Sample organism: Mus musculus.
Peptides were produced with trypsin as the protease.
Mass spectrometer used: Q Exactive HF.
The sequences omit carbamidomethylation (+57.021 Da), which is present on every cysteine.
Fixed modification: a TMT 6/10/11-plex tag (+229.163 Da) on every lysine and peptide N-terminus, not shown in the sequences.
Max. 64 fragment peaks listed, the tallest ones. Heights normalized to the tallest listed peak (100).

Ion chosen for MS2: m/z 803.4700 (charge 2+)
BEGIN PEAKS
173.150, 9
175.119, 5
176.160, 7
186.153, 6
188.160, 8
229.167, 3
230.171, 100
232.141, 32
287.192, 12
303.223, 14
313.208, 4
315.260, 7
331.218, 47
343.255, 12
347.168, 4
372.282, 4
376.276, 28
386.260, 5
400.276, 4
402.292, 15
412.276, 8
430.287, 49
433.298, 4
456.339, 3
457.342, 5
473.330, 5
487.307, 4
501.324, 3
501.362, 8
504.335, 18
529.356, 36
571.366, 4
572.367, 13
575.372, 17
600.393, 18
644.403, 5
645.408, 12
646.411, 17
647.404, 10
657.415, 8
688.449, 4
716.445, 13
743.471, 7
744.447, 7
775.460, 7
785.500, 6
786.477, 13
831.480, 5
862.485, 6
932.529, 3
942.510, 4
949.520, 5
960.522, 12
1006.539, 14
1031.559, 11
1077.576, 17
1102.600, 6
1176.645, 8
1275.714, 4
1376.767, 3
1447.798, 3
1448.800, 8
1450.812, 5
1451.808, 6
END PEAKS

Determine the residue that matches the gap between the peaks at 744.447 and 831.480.
A gap of 87.033 fits serine (S), residue mass 87.032.

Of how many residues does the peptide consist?
12 residues in total.

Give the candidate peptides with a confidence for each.
1. TVVAGSSEAAQK	99%

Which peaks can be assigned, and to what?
{"whole tag": 230.171, "a1": 303.223, "b1": 331.218, "y1": 376.276, "a2": 402.292, "b2-H2O": 412.276, "b2": 430.287, "y2-NH3": 487.307, "a3": 501.362, "y2": 504.335, "b3": 529.356, "y3": 575.372, "b4": 600.393, "y4": 646.411, "b5": 657.415, "b6": 744.447, "y5": 775.460, "b7": 831.480, "y6": 862.485, "a8": 932.529, "b8-H2O": 942.510, "y7": 949.520, "b8": 960.522, "y8": 1006.539, "b9": 1031.559, "y9": 1077.576, "b10": 1102.600, "y10": 1176.645, "y11": 1275.714}